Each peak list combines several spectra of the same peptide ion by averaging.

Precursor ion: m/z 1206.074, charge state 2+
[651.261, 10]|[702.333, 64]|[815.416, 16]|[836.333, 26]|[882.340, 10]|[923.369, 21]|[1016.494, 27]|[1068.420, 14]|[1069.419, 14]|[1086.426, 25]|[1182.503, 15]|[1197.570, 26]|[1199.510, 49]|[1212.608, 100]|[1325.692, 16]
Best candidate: VYEEEWSYIPVGGSLPNTDQK (90%)
Mods: none
Matched intensity: 86%
Stretches of unproven order: V1-W6, P10-V11, G12-S14, P16-K21
Matched peaks: 702.333 = y6; 815.416 = y7; 836.333 = b6; 923.369 = b7; 1016.494 = y10; 1068.420 = b8-H2O; 1069.419 = b8-H2O iso1; 1086.426 = b8; 1199.510 = b9; 1212.608 = y12; 1325.692 = y13

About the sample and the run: organism=Zea mays. The spectra were recorded with CID fragmentation.